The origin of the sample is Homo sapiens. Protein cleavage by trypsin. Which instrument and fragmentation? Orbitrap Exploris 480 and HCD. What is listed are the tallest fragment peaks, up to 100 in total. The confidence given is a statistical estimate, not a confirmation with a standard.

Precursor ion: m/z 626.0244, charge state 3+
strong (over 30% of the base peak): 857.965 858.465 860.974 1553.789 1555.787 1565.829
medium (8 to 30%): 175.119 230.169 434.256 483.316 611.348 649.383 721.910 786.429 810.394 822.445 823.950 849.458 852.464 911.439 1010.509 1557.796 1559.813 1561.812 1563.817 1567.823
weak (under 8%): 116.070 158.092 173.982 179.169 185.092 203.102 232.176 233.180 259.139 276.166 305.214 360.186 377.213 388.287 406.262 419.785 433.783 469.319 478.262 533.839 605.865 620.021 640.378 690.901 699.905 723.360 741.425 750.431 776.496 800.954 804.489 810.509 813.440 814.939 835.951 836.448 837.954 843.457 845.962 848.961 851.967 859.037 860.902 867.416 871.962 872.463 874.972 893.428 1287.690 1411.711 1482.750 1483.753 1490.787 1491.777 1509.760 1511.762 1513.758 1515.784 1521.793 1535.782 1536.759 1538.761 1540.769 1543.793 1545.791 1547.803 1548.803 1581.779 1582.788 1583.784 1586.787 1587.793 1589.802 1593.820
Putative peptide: (+304.21)-EK(+304.21)VTSGSTTTTR 99%
Mods: a TMTpro tag on the N-terminus and a TMTpro tag on K2; Formula: C66[13C]14H140N18[15N]4O28; Theoretical neutral mass: 1875.0559 Da; Explained intensity: 22%; Backbone bonds with an ion: 11 of 11; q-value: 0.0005; Neutral mass: 1875.051 Da
Assigned peaks:
158.092 y1-NH3
175.119 y1
259.139 y2-NH3
276.166 y2
305.214 cleaved tag
360.186 y3-NH3
377.213 y3
406.262 a1
433.783 b2^2+
434.256 b1
478.262 y4
483.316 b3^2+
533.839 b4^2+
605.865 b6^2+
620.021 parent-H2O^3+
640.378 b7-H2O^2+
649.383 b7^2+
690.901 b8-H2O^2+
699.905 b8^2+
721.910 y11^2+
723.360 y7
741.425 b9-H2O^2+
750.431 b9^2+
800.954 b10^2+
810.394 y8
893.428 y9-H2O
911.439 y9
1010.509 y10